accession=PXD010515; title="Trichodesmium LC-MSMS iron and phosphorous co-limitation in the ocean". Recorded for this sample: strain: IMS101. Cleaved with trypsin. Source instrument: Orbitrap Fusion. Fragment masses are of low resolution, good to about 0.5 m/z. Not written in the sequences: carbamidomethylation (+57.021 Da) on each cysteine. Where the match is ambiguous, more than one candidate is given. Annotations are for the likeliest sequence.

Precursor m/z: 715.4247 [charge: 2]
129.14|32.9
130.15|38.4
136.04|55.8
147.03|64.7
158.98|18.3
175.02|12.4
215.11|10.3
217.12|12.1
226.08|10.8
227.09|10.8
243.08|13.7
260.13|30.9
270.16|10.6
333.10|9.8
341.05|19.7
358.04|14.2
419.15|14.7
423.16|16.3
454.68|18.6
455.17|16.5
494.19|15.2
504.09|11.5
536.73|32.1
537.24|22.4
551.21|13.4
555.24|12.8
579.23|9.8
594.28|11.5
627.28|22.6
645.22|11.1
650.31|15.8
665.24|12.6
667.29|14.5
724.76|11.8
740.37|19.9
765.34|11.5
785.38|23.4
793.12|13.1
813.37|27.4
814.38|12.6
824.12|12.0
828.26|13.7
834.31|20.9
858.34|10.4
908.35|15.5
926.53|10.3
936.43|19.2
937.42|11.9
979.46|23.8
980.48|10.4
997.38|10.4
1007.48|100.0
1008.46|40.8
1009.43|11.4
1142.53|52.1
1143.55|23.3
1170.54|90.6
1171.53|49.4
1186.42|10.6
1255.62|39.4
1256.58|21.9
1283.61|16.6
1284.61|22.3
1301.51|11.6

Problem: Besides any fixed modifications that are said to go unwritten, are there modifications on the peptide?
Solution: No reportable modification.

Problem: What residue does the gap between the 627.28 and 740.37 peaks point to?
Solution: It works out to 113.09, which fits leucine or isoleucine (L/I) (residue mass 113.08).

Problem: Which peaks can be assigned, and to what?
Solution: {"y1-H2O": 129.14, "imm Y": 136.04, "y1": 147.03, "a2": 215.11, "b2": 243.08, "y2": 260.13, "b3": 358.04, "b7^2": 419.15, "y3": 423.16, "y4": 494.19, "y9^2": 536.73, "y10^2": 594.28, "b5": 627.28, "b6": 740.37, "b8": 936.43, "b8 isotope": 937.42, "b9": 1007.48, "b9 isotope": 1008.46, "b10": 1170.54, "b10 isotope": 1171.53, "b11": 1283.61}

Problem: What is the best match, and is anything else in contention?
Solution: LEDLRIPVAYLK
Conf.: 99%

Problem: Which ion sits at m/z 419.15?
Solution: That peak, m/z 419.15, is b7^2: the first 7 residues (LEDLRIP), charge 2+.